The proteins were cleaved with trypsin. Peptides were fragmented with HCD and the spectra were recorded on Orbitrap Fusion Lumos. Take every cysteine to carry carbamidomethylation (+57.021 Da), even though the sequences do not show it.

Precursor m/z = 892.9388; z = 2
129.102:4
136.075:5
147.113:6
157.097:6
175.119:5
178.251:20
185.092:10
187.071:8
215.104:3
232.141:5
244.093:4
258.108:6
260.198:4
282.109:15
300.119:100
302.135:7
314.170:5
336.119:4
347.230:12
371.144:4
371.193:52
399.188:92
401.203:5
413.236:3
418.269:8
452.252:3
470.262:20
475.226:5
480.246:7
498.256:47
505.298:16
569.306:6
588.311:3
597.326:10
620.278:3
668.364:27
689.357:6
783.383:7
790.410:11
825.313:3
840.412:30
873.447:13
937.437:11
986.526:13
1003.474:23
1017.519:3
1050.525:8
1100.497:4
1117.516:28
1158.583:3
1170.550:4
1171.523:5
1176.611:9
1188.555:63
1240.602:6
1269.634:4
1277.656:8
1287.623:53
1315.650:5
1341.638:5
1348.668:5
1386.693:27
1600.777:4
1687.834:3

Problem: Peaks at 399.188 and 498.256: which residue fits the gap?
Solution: It works out to 99.068, which fits valine (V) (residue mass 99.068).

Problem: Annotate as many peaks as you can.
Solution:
m/z 129.102: y1-H2O+
m/z 136.075: imm Y
m/z 147.113: y1+
m/z 157.097: a2+
m/z 185.092: b2+
m/z 215.104: int DV
m/z 260.198: y2+
m/z 282.109: b3-H2O+
m/z 300.119: b3+
m/z 302.135: int SDV
m/z 314.170: int DVV
m/z 336.119: int YGD
m/z 347.230: y3+
m/z 371.193: a4+
m/z 399.188: b4+
m/z 401.203: int SDVV
m/z 418.269: y4+
m/z 470.262: a5+
m/z 480.246: b5-H2O+
m/z 498.256: b5+
m/z 505.298: y5+
m/z 597.326: b6+
m/z 668.364: b7+
m/z 783.383: y7+
m/z 840.412: y8+
m/z 1003.474: y9+
m/z 1100.497: b11-NH3+
m/z 1117.516: b11+
m/z 1170.550: y11-H2O+
m/z 1171.523: y11-NH3+
m/z 1188.555: y11+
m/z 1287.623: y12+
m/z 1386.693: y13+
m/z 1600.777: y15+
m/z 1687.834: y16+

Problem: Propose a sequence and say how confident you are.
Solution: PSDVVVANYGDYSASLK, probability 0.99

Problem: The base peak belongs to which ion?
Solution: m/z 300.119 corresponds to b3+, i.e. the first 3 residues (PSD), charge 1+.

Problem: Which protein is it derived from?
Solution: Copper amine oxidase-like protein (Moth_2343, Q2RG10), residues 309 to 325.

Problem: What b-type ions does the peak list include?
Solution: b2, b3, b4, b5, b6, b7 and b11.

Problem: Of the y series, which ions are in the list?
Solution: y1, y2, y3, y4, y5, y7, y8, y9, y11, y12, y13, y15 and y16.